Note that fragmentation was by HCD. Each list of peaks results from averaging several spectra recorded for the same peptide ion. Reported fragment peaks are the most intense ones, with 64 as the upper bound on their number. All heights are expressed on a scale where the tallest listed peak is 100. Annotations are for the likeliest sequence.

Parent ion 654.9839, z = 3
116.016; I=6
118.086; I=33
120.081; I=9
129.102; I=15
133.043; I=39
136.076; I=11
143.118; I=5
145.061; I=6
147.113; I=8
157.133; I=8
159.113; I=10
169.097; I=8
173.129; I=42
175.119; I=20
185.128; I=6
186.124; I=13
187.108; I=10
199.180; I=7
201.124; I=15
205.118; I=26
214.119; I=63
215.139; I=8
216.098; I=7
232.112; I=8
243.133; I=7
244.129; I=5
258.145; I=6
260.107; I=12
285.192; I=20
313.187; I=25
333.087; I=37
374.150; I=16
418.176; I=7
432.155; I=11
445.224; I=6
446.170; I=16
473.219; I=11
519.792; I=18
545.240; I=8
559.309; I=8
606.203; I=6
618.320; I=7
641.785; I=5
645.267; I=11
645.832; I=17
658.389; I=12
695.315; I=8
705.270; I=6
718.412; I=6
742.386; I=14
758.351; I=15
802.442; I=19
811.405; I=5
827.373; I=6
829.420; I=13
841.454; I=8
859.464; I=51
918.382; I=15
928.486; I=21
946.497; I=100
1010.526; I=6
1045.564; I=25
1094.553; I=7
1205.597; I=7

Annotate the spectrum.
118.086	y(1)
133.043	imm C(cam)
145.061	internal-SG
173.129	internal-VT-CO
186.124	a(3)
187.108	y(2)-H2O
201.124	internal-VT
205.118	y(2)
214.119	b(3)
232.112	internal-VC(+57.02)-CO
244.129	y(3)-H2O
258.145	internal-VTG
260.107	internal-VC(+57.02)
285.192	a(4)
313.187	b(4)
333.087	internal-C(+57.02)GD
432.155	internal-VC(+57.02)GD
445.224	a(5)
446.170	internal-C(+57.02)GDL
473.219	b(5)
559.309	y(6)
645.267	b(7)
758.351	b(8)
802.442	y(8)
841.454	y(9)-H2O
859.464	y(9)
918.382	b(9)
928.486	y(10)-H2O
946.497	y(10)
1045.564	y(11)
1205.597	y(12)

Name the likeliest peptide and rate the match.
GGVVC(+57.02)GDLC(+57.02)VSGSRPVTGSV (prob. 0.99)